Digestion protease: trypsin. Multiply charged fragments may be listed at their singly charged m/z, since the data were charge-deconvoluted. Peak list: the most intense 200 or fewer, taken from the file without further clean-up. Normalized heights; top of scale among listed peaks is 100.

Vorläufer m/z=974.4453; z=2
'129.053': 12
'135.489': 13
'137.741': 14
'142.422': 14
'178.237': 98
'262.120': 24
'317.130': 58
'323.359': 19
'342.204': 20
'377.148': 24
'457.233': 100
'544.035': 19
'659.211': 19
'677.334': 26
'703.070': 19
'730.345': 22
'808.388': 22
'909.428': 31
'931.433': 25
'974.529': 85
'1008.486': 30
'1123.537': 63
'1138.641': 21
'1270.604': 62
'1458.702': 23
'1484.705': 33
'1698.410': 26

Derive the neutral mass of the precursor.
The neutral mass is 1946.876 Da, from (m/z − 1.00728) × 2.

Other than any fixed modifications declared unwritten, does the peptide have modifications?
The answer is no.

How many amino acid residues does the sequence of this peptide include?
Length: 17 residues.

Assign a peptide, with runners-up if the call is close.
MANFDVFDVTMSDLQSK (near certain)

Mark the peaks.
1123.537 (y10); 1270.604 (y11); 317.130 (b3); 1484.705 (y13); 909.428 (y8); 1008.486 (y9); 677.334 (y6); 377.148 (internal NFD); 808.388 (y7)

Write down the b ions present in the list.
b3.

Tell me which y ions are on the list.
y6, y7, y8, y9, y10, y11 and y13.

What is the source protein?
Phosphoribosylformylglycinamidine synthase (LOC113502690, A0A7E5WHE2, Trichoplusia ni), residues 1133 to 1149 (not unique: other genes encoding it, 1).